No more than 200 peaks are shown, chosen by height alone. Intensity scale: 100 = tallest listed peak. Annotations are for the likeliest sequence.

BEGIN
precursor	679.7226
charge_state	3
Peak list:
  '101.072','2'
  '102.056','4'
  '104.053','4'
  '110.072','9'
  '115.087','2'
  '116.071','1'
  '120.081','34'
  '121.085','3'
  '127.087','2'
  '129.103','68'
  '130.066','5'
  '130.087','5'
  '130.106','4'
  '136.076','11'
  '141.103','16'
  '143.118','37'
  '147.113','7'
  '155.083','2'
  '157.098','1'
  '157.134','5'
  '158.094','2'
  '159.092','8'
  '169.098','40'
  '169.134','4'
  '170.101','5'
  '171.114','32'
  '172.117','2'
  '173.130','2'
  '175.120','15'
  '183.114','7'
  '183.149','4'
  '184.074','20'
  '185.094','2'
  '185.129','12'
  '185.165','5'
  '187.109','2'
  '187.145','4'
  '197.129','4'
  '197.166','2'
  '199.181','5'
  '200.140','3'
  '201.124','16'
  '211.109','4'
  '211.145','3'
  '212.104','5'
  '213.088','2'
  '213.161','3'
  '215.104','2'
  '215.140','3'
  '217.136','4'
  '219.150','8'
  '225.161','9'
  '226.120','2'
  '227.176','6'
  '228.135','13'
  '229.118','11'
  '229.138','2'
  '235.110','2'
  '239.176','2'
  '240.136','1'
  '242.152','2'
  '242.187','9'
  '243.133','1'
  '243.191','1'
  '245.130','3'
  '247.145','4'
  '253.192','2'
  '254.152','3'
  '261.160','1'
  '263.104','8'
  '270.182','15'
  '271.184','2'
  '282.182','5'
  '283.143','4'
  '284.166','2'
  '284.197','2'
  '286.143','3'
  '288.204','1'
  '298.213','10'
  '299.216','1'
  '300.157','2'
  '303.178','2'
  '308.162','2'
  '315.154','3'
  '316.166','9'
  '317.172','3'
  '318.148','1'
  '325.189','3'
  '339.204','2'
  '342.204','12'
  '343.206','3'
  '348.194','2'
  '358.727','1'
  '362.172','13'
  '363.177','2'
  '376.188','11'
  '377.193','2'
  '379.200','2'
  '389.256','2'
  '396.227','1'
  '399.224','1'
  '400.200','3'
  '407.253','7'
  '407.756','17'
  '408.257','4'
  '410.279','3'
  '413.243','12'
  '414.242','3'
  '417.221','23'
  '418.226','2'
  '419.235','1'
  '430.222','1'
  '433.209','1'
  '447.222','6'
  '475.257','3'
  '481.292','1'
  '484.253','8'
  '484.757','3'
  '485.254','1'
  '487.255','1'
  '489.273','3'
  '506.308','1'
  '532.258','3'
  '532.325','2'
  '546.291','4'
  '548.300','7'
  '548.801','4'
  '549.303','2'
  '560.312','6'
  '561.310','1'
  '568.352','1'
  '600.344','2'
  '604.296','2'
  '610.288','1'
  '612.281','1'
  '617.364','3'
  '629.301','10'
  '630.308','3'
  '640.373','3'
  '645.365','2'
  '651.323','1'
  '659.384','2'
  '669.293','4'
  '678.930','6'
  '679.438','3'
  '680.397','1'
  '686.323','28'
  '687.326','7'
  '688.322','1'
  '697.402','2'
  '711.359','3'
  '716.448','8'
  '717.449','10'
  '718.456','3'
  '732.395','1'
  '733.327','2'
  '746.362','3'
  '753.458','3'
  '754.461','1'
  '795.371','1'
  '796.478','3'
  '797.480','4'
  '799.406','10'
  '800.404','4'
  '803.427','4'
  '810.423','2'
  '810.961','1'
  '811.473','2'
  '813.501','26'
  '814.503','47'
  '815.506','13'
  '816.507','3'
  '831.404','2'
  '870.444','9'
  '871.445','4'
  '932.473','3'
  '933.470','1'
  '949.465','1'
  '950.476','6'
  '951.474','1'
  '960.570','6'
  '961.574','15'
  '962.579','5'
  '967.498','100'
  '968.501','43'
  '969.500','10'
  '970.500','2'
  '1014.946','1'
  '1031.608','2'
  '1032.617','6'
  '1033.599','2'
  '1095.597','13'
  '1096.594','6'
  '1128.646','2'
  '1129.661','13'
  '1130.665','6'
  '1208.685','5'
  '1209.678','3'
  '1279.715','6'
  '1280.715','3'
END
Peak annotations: 101.072 imm(Q), 120.081 imm(F), 121.085 imm(F) isotope, 143.118 a2, 158.094 y1-NH3, 171.114 b2, 172.117 b2 isotope, 175.120 y1, 242.152 internal AIG, 242.187 a3, 243.191 a3 isotope, 270.182 b3, 271.184 b3 isotope, 282.182 internal PAI, 298.213 internal IIA, 299.216 internal IIA isotope, 303.178 y2, 315.154 y5^2, 339.204 internal PAIG, 342.204 internal DII, 343.206 internal DII isotope, 362.172 internal VFD, 363.177 internal VFD isotope, 376.188 internal FDI, 377.193 internal FDI isotope, 410.279 internal ALKP, 413.243 internal DIIA, 417.221 y3, 418.226 y3 isotope, 475.257 internal LVFD, 484.253 y9^2, 484.757 y9^2 isotope, 485.254 y9^2 2nd isotope, 489.273 internal FDII, 548.300 y10^2, 548.801 y10^2 isotope, 549.303 y10^2 2nd isotope, 612.281 y5-NH3, 617.364 a6, 629.301 y5, 630.308 y5 isotope, 645.365 b6, 669.293 y6-NH3, 686.323 y6, 687.326 y6 isotope, 753.458 b15^2, 799.406 y7, 800.404 y7 isotope, 811.473 b8-H2O, 870.444 y8, 871.445 y8 isotope, 950.476 y9-NH3, 951.474 y9-NH3 isotope, 967.498 y9, 968.501 y9 isotope, 969.500 y9 2nd isotope, 970.500 y9 3rd isotope, 1095.597 y10, 1096.594 y10 isotope, 1208.685 y11, 1209.678 y11 isotope, 1279.715 y12, 1280.715 y12 isotope
Match: GLVFDIIALKPAIGPDNQR
Match confidence: 0.99
Runners-up: none
Chemical formula: C93H153N25O26
Theoretical neutral mass: 2036.1419 Da
Precursor error: +2.0 ppm
Bond coverage: 15 of 18
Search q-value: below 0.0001
Protein: Swiss Army Knife RNA repair protein HAD domain-containing protein (NCU02367, Q7S4V9)
Location: 230-248

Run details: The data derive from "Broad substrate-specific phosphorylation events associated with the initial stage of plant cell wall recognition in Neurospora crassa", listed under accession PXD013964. Organism(s): Neurospora crassa. Sample conditions: strain: FGSC 2489; genotype: wild type; medium: Vogel's salts, pre-grown on 2% sucrose; treatment: D-xylose; dose: 2 mM; time: 2 minute. Protease: trypsin. Which instrument? Q Exactive.